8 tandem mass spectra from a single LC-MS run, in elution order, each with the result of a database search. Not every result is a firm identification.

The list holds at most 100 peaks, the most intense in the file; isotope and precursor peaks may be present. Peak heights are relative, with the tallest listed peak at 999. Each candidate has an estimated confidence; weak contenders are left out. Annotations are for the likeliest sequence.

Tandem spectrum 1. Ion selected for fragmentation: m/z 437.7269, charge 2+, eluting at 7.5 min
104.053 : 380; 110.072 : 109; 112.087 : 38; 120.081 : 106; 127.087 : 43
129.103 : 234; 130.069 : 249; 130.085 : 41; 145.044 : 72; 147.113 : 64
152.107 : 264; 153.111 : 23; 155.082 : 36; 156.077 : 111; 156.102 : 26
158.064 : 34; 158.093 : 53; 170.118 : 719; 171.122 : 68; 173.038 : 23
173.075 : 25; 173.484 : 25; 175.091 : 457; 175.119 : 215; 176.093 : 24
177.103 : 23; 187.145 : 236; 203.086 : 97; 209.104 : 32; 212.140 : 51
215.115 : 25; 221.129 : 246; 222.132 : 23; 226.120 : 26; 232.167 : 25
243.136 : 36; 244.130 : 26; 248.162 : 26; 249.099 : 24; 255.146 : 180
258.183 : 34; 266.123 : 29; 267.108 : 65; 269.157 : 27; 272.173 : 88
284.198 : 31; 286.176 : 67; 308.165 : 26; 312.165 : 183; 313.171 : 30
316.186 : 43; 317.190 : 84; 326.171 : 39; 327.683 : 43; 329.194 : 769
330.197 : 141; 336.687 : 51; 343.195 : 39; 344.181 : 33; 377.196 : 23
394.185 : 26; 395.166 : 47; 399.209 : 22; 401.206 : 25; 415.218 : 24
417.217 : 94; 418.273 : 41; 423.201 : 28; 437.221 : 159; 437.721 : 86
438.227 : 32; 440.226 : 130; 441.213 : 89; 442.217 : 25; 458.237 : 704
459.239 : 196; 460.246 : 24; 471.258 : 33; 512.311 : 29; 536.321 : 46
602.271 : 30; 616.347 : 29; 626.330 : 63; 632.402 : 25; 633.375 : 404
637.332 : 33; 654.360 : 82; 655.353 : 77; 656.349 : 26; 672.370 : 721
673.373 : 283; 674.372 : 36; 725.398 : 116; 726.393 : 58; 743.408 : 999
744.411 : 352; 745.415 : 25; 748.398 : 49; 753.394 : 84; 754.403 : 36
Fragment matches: y1 at 175.119; y2 at 272.173; y3 at 329.194; y4 at 458.237; y5 at 672.370; y5^2 at 336.687; y6 at 743.408; b2 at 203.086; b3 at 417.217; y1-NH3 at 158.093; y2-NH3 at 255.146; y3-NH3 at 312.165; y4-H2O at 440.226; y4-NH3 at 441.213; y5-H2O at 654.360; y5-H2O^2 at 327.683; y6-H2O at 725.398; b3-H2O at 399.209; a2 at 175.091; int(GP-CO) at 127.087; int(GP) at 155.082; int(AK[+86.0368]-CO) at 258.183; int(AK[+86.0368]) at 286.176; int(K[+86.0368]E-CO) at 316.186; int(K[+86.0368]E-H2O) at 326.171; int(K[+86.0368]E) at 344.181; int(K[+86.0368]EG) at 401.206; int(AK[+86.0368]E) at 415.218; imm(M) at 104.053; imm(R-NH3) at 112.087; a2 M+1 at 176.093; y3-NH3 M+1 at 313.171; y3 M+1 at 330.197; y4-NH3 M+1 at 442.217; y4 M+1 at 459.239; y4 M+2 at 460.246; y5 M+1 at 673.373; y5 M+2 at 674.372; y6 M+1 at 744.411; y6 M+2 at 745.415
Peptide: MAK[+86.0368]EGPR, highly likely
Protein: Myelin-associated oligodendrocyte basic protein (Mobp, Q9D2P8)
Taxon: Mus musculus
Order taken from the database: none

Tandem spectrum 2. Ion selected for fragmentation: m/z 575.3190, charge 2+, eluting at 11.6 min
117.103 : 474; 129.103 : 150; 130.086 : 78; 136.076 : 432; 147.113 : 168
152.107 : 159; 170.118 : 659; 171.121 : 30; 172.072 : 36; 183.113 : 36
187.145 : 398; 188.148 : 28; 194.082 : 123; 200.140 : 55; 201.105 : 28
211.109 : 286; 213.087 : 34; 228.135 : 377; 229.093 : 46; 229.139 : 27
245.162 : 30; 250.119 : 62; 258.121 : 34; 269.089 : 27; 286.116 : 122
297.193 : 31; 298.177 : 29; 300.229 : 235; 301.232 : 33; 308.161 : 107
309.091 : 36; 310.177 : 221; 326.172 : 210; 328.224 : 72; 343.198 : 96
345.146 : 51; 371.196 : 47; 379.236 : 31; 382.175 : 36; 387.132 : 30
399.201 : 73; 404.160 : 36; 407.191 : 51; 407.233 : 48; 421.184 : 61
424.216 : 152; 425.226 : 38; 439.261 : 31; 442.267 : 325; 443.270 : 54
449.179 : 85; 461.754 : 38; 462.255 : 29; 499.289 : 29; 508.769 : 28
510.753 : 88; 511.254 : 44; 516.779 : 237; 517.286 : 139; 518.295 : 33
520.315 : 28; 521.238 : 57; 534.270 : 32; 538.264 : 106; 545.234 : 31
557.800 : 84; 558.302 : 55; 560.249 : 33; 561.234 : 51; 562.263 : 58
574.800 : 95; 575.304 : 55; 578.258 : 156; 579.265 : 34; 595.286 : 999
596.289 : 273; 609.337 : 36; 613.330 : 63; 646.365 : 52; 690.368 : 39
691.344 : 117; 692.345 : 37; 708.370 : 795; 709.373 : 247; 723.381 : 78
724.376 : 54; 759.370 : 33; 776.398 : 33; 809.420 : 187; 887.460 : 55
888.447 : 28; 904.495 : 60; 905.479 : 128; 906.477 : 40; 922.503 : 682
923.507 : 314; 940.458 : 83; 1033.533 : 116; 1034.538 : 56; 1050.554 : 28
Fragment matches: y1 at 147.113; y2 at 310.177; y3 at 424.216; y4 at 538.264; y5 at 595.286; y6 at 708.370; y7 at 922.503; y7^2 at 461.754; y8 at 1050.554; b2 at 228.135; b3 at 442.267; y1-H2O at 129.103; y1-NH3 at 130.086; y3-NH3 at 407.191; y4-NH3 at 521.238; y5-NH3 at 578.258; y6-NH3 at 691.344; y7-NH3 at 905.479; y8-NH3 at 1033.533; b2-NH3 at 211.109; b5-NH3^2 at 298.177; a2 at 200.140; int(GN) at 172.072; int(NN) at 229.093; int(GNN) at 286.116; int(K[+86.0368]I-CO) at 300.229; int(K[+86.0368]I) at 328.224; int(QK[+86.0368]) at 343.198; int(IGNN) at 399.201; int(GNNY) at 449.179; int(K[+86.0368]IGN) at 499.289; imm(Y) at 136.076; b2 M+1 at 229.139; int(K[+86.0368]I-CO) M+1 at 301.232; b3 M+1 at 443.270; y7^2 M+1 at 462.255; y5-NH3 M+1 at 579.265; y5 M+1 at 596.289; y6-NH3 M+1 at 692.345; y6 M+1 at 709.373; y7-NH3 M+1 at 906.477; y7 M+1 at 923.507; y8-NH3 M+1 at 1034.538
Peptide: VQK[+86.0368]IGNNYK, highly likely
Protein: Synapsin-2 (Syn2, Q64332)
Taxon: Mus musculus
Order taken from the database: none

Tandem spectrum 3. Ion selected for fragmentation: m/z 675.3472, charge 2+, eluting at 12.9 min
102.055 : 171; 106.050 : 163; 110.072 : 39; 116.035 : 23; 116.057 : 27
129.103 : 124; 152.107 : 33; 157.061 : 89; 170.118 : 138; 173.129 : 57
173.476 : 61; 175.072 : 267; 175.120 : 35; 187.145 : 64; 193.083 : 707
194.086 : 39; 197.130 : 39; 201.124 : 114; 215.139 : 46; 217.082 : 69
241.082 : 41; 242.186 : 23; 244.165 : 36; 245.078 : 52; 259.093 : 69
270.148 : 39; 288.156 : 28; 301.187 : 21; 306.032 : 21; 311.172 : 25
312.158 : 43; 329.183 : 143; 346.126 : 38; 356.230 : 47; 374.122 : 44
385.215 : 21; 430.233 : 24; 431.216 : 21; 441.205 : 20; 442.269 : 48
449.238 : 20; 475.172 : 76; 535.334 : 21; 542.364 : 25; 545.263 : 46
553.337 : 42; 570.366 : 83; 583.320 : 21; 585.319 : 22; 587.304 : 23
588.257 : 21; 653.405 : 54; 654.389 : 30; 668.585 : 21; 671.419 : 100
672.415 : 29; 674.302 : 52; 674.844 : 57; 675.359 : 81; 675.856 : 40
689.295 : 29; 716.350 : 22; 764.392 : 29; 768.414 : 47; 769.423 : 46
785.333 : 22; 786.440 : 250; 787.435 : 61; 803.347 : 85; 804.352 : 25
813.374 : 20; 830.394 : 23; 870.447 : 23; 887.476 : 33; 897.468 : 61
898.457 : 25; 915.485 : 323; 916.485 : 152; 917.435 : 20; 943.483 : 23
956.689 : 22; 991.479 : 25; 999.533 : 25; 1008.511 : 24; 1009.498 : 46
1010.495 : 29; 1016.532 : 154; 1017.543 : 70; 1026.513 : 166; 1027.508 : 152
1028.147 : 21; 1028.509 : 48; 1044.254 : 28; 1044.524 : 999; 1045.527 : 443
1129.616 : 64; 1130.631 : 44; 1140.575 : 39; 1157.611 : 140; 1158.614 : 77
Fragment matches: y1 at 106.050; y2 at 193.083; b2 at 242.186; b3 at 356.230; b4 at 570.366; b5 at 671.419; b6 at 786.440; b7 at 915.485; b8 at 1044.524; b9 at 1157.611; y2-H2O at 175.072; y3-H2O at 288.156; b4-NH3 at 553.337; b5-H2O at 653.405; b5-NH3 at 654.389; b6-NH3^2 at 385.215; b7-H2O at 897.468; b7-NH3 at 898.457; b7-H2O^2 at 449.238; b8-H2O at 1026.513; b9-NH3 at 1140.575; a8 at 1016.532; a9 at 1129.616; int(IS-CO) at 173.129; int(IS) at 201.124; int(TD) at 217.082; int(EE-H2O) at 241.082; int(DE) at 245.078; int(EE) at 259.093; int(NK[+86.0368]-CO) at 301.187; int(NK[+86.0368]) at 329.183; int(TDE) at 346.126; int(DEE) at 374.122; int(NK[+86.0368]T) at 430.233; int(K[+86.0368]TD) at 431.216; int(LNK[+86.0368]) at 442.269; int(TDEE) at 475.172; int(NK[+86.0368]TD) at 545.263; imm(E) at 102.055; y2 M+1 at 194.086; b7 M+1 at 916.485; a8 M+1 at 1017.543; b8-H2O M+1 at 1027.508; b8-H2O M+2 at 1028.509; b8 M+1 at 1045.527; b9 M+1 at 1158.614
Peptide: KLNK[+86.0368]TDEEISS, highly likely
Protein: Syntaxin-binding protein 1 (Stxbp1, O08599)
Taxon: Mus musculus
Order taken from the database: K1-L2

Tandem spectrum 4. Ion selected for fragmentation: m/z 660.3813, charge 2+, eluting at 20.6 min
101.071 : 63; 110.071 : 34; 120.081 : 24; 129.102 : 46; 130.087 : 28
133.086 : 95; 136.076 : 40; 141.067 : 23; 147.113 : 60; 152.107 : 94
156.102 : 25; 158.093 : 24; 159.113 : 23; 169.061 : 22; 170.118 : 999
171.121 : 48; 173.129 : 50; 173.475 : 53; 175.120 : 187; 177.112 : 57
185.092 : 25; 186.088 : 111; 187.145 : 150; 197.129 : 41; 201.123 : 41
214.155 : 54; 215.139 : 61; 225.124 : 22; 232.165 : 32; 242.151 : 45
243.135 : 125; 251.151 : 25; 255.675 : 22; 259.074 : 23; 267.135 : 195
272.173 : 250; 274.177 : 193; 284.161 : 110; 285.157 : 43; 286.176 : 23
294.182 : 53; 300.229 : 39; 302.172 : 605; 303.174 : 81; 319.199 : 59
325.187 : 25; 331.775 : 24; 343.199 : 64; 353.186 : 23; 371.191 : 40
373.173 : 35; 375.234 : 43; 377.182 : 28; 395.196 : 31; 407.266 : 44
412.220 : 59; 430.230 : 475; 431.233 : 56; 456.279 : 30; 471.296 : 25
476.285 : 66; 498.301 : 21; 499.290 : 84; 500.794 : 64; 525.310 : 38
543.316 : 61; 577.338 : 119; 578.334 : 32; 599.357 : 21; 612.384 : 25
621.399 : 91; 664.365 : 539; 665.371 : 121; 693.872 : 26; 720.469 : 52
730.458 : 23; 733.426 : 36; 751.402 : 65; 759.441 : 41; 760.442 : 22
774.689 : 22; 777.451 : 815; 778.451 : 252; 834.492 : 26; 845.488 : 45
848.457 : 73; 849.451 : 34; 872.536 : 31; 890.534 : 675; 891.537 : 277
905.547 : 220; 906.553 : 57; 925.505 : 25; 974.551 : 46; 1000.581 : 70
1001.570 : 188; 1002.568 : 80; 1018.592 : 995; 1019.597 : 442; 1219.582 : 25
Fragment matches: y1 at 175.120; y3 at 375.234; y4 at 476.285; y5 at 577.338; y6 at 664.365; y7 at 777.451; y8 at 890.534; y9 at 1018.592; b2 at 302.172; b3 at 430.230; b4 at 543.316; y1-NH3 at 158.093; y7-H2O at 759.441; y9-H2O at 1000.581; y9-NH3 at 1001.570; y9-H2O^2 at 500.794; b2-H2O at 284.161; b3-H2O at 412.220; b4-H2O at 525.310; a2 at 274.177; int(LS-CO) at 173.129; int(LS) at 201.123; int(QI-CO) at 214.155; int(QI) at 242.151; int(K[+86.0368]Q) at 343.199; imm(Q) at 101.071; b2 M+1 at 303.174; b3 M+1 at 431.233; y6 M+1 at 665.371; y7-H2O M+1 at 760.442; y7 M+1 at 778.451; y8 M+1 at 891.537; y9-NH3 M+1 at 1002.568; y9 M+1 at 1019.597
Peptide: SK[+86.0368]QILSTTTVR, highly likely
Protein: Vesicular glutamate transporter 2 (Slc17a6, Q8BLE7)
Taxon: Mus musculus
Order taken from the database: S1-K2, T9-V10

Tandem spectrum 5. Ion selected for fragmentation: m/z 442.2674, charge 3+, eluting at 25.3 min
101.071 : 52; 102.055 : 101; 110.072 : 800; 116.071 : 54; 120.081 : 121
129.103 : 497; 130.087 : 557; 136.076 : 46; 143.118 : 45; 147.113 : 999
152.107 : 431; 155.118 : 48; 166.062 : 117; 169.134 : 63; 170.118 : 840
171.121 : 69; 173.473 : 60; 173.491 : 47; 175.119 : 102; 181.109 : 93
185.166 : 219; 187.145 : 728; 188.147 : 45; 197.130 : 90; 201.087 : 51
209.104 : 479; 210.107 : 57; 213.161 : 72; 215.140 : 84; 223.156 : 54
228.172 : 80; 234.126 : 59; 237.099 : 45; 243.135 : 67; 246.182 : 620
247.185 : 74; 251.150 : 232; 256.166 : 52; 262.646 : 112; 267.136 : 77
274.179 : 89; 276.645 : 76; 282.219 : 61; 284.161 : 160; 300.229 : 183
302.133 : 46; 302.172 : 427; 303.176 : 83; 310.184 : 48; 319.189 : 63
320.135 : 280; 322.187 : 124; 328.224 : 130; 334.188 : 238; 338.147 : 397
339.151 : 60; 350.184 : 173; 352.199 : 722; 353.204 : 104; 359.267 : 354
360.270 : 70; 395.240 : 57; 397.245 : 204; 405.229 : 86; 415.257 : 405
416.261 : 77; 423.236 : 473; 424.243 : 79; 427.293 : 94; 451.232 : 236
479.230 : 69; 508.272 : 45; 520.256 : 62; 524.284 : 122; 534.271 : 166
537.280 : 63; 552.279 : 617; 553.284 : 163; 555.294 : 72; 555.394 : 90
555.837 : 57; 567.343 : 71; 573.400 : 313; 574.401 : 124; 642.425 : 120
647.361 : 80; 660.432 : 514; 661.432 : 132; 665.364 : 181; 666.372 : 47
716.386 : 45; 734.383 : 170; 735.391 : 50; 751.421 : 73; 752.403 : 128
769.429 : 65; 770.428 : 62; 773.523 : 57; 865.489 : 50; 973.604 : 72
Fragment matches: y1 at 147.113; y2 at 246.182; y3 at 359.267; y4 at 573.400; y5 at 660.432; y6 at 773.523; y8 at 973.604; y9^2 at 555.837; b2 at 215.140; b3 at 352.199; b4 at 423.236; b5 at 552.279; b5^2 at 276.645; b6 at 665.364; b7 at 752.403; y1-H2O at 129.103; y1-NH3 at 130.087; y2-H2O at 228.172; y5-H2O at 642.425; b2-H2O at 197.130; b3-H2O at 334.188; b4-H2O at 405.229; b5-H2O at 534.271; b7-H2O at 734.383; a2 at 187.145; a4 at 395.240; a5 at 524.284; int(HA-CO) at 181.109; int(LV-CO) at 185.166; int(AE) at 201.087; int(HA) at 209.104; int(LV) at 213.161; int(IH-CO) at 223.156; int(EL) at 243.135; int(IH) at 251.150; int(SK[+86.0368]-CO) at 274.179; int(SK[+86.0368]-H2O) at 284.161; int(K[+86.0368]L-CO) at 300.229; int(SK[+86.0368]) at 302.172; int(HAE-H2O) at 320.135; int(IHA) at 322.187; int(K[+86.0368]L) at 328.224; int(HAE) at 338.147; int(LSK[+86.0368]-H2O) at 397.245; int(LSK[+86.0368]) at 415.257; int(K[+86.0368]LV) at 427.293; int(IHAE) at 451.232; imm(E) at 102.055; imm(H) at 110.072; a2 M+1 at 188.147; int(HA) M+1 at 210.107; y2 M+1 at 247.185; int(SK[+86.0368]) M+1 at 303.176; int(HAE) M+1 at 339.151; b3 M+1 at 353.204; y3 M+1 at 360.270; int(LSK[+86.0368]) M+1 at 416.261; b4 M+1 at 424.243; b5 M+1 at 553.284; y4 M+1 at 574.401; y5 M+1 at 661.432; b6 M+1 at 666.372; b7-H2O M+1 at 735.391
Peptide: TIHAELSK[+86.0368]LVK, highly likely
Protein: Peptidyl-prolyl cis-trans isomerase FKBP8 (Fkbp8, O35465)
Taxon: Mus musculus
Order taken from the database: T1-I2

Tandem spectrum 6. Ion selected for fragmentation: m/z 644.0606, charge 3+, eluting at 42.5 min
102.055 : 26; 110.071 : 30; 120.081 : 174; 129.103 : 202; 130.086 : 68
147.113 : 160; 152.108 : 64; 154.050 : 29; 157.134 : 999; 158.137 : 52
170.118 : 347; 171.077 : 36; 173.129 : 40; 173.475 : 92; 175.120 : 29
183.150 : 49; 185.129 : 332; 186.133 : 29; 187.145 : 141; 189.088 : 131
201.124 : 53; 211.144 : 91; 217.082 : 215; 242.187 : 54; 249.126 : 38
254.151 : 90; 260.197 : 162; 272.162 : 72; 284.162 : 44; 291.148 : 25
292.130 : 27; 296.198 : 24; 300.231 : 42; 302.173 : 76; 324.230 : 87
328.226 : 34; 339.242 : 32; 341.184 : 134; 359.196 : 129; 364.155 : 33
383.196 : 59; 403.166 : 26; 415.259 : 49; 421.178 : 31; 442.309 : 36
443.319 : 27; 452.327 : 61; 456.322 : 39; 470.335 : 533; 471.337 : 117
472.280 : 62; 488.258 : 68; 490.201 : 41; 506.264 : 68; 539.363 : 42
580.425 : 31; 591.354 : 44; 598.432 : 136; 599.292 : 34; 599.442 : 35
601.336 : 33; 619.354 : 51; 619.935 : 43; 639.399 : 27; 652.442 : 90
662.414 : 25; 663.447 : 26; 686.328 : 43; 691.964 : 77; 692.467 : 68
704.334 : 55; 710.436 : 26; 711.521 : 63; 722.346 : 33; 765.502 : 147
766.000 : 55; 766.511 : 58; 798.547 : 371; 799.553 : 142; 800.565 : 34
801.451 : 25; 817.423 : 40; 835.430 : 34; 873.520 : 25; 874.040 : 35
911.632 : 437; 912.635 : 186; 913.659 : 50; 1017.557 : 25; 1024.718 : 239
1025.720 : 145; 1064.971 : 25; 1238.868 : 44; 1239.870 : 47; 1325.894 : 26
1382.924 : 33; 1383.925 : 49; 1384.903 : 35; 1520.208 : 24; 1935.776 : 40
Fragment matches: y1 at 147.113; y2 at 260.197; y3^2 at 187.145; y4 at 470.335; y5 at 598.432; y6 at 711.521; y7 at 798.547; y8 at 911.632; y8^2 at 456.322; y9 at 1024.718; y10 at 1238.868; y10^2 at 619.935; y11 at 1325.894; y11^2 at 663.447; y12 at 1382.924; y12^2 at 691.964; y13^2 at 765.502; y15^2 at 873.520; b2 at 185.129; b3 at 272.162; y1-H2O at 129.103; y1-NH3 at 130.086; y2-H2O at 242.187; y4-H2O at 452.327; b3-H2O at 254.151; b4-H2O at 383.196; b11-H2O^2 at 601.336; a2 at 157.134; int(LS-CO) at 173.129; int(PI-CO) at 183.150; int(SE-CO) at 189.088; int(LS) at 201.124; int(PI) at 211.144; int(SE) at 217.082; int(SK[+86.0368]-H2O) at 284.162; int(FGS) at 292.130; int(K[+86.0368]I-CO) at 300.231; int(SK[+86.0368]) at 302.173; int(PII) at 324.230; int(K[+86.0368]I) at 328.226; int(LKP) at 339.242; int(GSK[+86.0368]-H2O) at 341.184; int(GSK[+86.0368]) at 359.196; int(SEF) at 364.155; int(SK[+86.0368]I) at 415.259; int(GSK[+86.0368]I) at 472.280; int(FGSK[+86.0368]) at 506.264; imm(E) at 102.055; imm(F) at 120.081; a2 M+1 at 158.137; b2 M+1 at 186.133; y4 M+1 at 471.337; y12^2 M+1 at 692.467; y13^2 M+1 at 766.000; y7 M+1 at 799.553; y8 M+1 at 912.635; y9 M+1 at 1025.720; y10 M+1 at 1239.870; y12 M+1 at 1383.925
Peptide: ALSEFGSK[+86.0368]IISLKPIIK, highly likely
Protein: Cytoskeleton-associated protein 5 (Ckap5, A2AGT5)
Taxon: Mus musculus
Order taken from the database: A1-L2

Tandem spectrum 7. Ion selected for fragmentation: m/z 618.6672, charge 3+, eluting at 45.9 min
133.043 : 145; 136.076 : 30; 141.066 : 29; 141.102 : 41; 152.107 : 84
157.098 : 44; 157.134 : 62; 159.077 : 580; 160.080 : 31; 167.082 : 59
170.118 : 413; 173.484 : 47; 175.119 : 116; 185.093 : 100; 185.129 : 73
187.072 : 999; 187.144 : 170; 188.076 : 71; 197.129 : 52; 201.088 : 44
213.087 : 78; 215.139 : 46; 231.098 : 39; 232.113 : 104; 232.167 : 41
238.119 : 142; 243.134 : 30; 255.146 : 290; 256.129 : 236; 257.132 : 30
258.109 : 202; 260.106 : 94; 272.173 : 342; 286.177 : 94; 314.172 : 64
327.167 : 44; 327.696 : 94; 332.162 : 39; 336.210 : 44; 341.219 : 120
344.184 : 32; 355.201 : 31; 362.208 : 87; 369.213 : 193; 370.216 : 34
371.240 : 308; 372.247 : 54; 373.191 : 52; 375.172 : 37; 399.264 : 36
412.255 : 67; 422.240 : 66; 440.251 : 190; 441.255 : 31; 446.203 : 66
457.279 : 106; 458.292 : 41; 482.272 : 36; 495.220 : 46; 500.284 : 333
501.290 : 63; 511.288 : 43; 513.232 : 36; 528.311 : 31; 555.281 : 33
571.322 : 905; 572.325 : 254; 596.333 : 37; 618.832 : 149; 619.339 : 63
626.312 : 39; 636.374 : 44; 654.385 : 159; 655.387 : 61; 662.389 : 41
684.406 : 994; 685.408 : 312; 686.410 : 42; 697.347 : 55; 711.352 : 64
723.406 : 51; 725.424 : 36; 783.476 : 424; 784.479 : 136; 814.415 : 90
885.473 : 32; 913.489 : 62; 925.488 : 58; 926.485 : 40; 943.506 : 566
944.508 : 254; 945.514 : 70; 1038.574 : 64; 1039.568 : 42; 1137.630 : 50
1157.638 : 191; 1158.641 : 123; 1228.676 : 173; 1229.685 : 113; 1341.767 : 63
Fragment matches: y1 at 175.119; y2 at 272.173; y3 at 371.240; y4 at 500.284; y5 at 571.322; y6 at 684.406; y7 at 783.476; y8 at 943.506; y9 at 1157.638; y10 at 1228.676; y11 at 1341.767; b2 at 187.072; b3 at 258.109; b6 at 513.232; b7 at 626.312; b8 at 697.347; y2-NH3 at 255.146; y4-H2O at 482.272; y8-H2O at 925.488; b6-H2O at 495.220; a2 at 159.077; int(PS-CO) at 157.098; int(AL-CO) at 157.134; int(PS-H2O) at 167.082; int(PS) at 185.093; int(AL) at 185.129; int(VP) at 197.129; int(AE) at 201.088; int(C[+57.0215]V-CO) at 232.113; int(APS-H2O) at 238.119; int(APS) at 256.129; int(C[+57.0215]V) at 260.106; int(AK[+86.0368]) at 286.177; int(LAE) at 314.172; int(AAPS) at 327.167; int(PSAL) at 369.213; int(C[+57.0215]VL) at 373.191; int(K[+86.0368]C[+57.0215]) at 375.172; int(LAK[+86.0368]) at 399.264; int(PSALA) at 440.251; int(PSALAK[+86.0368]) at 654.385; imm(C(cam)) at 133.043; a2 M+1 at 160.080; b2 M+1 at 188.076; int(APS) M+1 at 257.132; int(PSAL) M+1 at 370.216; y3 M+1 at 372.247; int(PSALA) M+1 at 441.255; y4 M+1 at 501.290; y5 M+1 at 572.325; int(PSALAK[+86.0368]) M+1 at 655.387; y6 M+1 at 685.408; y6 M+2 at 686.410; y7 M+1 at 784.479; y8-H2O M+1 at 926.485; y8 M+1 at 944.508; y8 M+2 at 945.514; y9 M+1 at 1158.641; y10 M+1 at 1229.685
Peptide: DAAPSALAK[+86.0368]C[+57.0215]VLAEVPR, highly likely
Protein: Copine-6 (Cpne6, Q9Z140)
Taxon: Mus musculus
Order taken from the database: D1-A2, P4-A6

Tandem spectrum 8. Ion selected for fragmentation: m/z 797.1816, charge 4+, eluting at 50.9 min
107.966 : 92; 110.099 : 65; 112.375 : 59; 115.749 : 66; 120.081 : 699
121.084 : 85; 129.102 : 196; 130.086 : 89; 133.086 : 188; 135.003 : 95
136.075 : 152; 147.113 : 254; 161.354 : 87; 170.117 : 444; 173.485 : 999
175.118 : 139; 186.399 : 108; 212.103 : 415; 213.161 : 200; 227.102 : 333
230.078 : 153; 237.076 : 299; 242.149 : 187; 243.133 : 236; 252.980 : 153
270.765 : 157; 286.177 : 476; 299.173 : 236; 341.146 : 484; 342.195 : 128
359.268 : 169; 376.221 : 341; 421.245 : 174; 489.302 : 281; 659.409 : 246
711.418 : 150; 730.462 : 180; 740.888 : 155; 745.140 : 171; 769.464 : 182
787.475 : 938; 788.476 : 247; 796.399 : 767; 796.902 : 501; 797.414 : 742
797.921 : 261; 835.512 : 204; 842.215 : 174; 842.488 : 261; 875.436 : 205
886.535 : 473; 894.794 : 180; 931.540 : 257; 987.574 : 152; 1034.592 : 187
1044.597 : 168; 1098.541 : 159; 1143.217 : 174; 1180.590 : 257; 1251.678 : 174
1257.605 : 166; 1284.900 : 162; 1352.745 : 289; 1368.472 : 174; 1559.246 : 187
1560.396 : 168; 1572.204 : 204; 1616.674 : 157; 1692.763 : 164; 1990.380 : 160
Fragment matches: y1 at 147.113; y3 at 376.221; y4 at 489.302; y6 at 659.409; y8 at 787.475; y9 at 886.535; b2 at 286.177; b9 at 931.540; b10 at 1044.597; y1-H2O at 129.102; y1-NH3 at 130.086; y8-H2O at 769.464; b8-H2O at 842.488; int(AGI) at 242.149; int(GAGI) at 299.173; int(NPE) at 341.146; imm(F) at 120.081; imm(F) M+1 at 121.084; y8 M+1 at 788.476
Peptide: AK[+86.0368]LLGFGSALLDNVDPNPENFVGAGIIQTK picked at isotope +1, about even

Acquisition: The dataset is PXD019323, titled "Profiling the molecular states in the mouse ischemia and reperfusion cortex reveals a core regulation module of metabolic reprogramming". The sample was taken from Mus musculus. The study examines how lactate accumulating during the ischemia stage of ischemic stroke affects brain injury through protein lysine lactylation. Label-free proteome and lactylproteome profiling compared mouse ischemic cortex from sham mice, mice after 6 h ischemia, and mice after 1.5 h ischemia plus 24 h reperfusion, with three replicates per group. The protease here was trypsin. Tandem mass spectra were obtained on Q Exactive Plus by means of HCD fragmentation.